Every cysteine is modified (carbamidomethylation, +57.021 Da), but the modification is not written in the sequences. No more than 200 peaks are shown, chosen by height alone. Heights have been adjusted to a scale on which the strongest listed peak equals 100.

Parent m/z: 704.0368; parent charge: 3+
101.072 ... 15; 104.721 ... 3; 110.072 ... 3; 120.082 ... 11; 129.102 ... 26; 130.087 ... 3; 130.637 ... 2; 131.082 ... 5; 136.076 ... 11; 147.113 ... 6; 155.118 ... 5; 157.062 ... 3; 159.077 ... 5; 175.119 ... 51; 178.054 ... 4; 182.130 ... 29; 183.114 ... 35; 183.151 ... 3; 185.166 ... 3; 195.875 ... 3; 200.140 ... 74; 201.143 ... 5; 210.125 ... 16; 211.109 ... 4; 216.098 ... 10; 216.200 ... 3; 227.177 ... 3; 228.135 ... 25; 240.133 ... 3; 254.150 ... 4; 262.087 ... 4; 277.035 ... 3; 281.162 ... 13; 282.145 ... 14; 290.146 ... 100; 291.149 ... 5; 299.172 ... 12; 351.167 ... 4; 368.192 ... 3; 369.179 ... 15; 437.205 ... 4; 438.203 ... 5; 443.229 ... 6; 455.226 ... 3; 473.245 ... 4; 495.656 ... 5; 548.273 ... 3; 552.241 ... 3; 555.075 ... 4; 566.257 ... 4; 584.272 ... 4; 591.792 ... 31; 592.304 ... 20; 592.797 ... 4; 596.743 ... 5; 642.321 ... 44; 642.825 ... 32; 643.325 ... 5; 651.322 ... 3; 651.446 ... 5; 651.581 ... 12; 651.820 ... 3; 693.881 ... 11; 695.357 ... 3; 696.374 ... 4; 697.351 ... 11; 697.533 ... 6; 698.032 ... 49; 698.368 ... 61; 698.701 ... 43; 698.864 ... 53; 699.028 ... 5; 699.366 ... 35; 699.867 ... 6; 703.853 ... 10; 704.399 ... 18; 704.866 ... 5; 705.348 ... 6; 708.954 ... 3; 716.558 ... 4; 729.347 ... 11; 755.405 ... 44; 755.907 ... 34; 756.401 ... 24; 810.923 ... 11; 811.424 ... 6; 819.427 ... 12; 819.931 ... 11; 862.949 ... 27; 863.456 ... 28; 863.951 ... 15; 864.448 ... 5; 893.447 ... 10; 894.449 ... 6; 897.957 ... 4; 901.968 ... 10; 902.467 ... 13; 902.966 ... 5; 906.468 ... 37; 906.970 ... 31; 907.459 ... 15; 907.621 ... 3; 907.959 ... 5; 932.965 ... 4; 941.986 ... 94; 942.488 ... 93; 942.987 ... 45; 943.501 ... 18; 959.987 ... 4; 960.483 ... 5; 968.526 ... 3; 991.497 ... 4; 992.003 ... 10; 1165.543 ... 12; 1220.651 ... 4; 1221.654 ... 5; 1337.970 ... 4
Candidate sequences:
1. QVASSQLLTPAERPGGLDDR (0.99)
Mods: none
Formula: C88H148N28O32
Mass error: +3.4 ppm
Cleavages seen: 11 of 19
Protein match: BCL-6 corepressor-like protein 1 (BCORL1, Q5H9F3)
Order not fixed by the main ion series: Q1-V2, P10-E12, P14-D18
Explained peaks: 175.119 -> y1, 290.146 -> y2, 729.347 -> y7, 443.229 -> y8++, 591.792 -> y11++, 642.321 -> y12++, 755.405 -> y14++, 819.427 -> y15++, 862.949 -> y16++, 906.468 -> y17++, 941.986 -> y18++, 228.135 -> b2, 299.172 -> b3, 1165.543 -> y11-NH3, 810.923 -> y15-NH3++, 897.957 -> y17-NH3++, 932.965 -> y18-H2O++, 210.125 -> b2-H2O, 211.109 -> b2-NH3, 281.162 -> b3-H2O, 282.145 -> b3-NH3, 368.192 -> b4-H2O, 369.179 -> b4-NH3, 455.226 -> b5-H2O, 584.272 -> b6-NH3, 696.374 -> b7-H2O, 697.351 -> b7-NH3, 901.968 -> b18-H2O++, 902.467 -> b18-NH3++, 959.987 -> b19-NH3++, 101.072 -> a1, 200.140 -> a2, 698.032 -> prec-H2O+++, 131.082 -> AS-CO internal, 159.077 -> AS internal, 216.098 -> SQ internal, 227.177 -> LL internal, 201.143 -> a2 13C, 291.149 -> y2 13C, 642.825 -> y12++ 13C, 643.325 -> y12++ 13C2, 698.368 -> prec-H2O+++ 13C, 698.701 -> prec-H2O+++ 13C2, 755.907 -> y14++ 13C, 811.424 -> y15-NH3++ 13C, 819.931 -> y15++ 13C, 863.456 -> y16++ 13C, 863.951 -> y16++ 13C2, 864.448 -> y16++ 13C3, 902.966 -> b18-NH3++ 13C, 906.970 -> y17++ 13C, 942.488 -> y18++ 13C, 942.987 -> y18++ 13C2, 960.483 -> b19-NH3++ 13C

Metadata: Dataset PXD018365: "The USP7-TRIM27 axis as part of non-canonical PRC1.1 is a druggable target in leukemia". Origin (species): Homo sapiens. The study examines how the deubiquitinase USP7 and TRIM27 contribute to the non-canonical PRC1.1 Polycomb complex in leukemia cells. GFP-tagged Polycomb subunits or USP7 were pulled down from K562 nuclear extracts, and interactors were quantified label-free. Pull-downs compared USP7 inhibitor (P22077) treatment with DMSO vehicle. Sample conditions: strain: K562; genotype: expressing GFP-RING1B; treatment: vehicle (DMSO); extract: GFP-Trap pull-down. Digestion was done with trypsin. Run on Q Exactive, fragmented with HCD.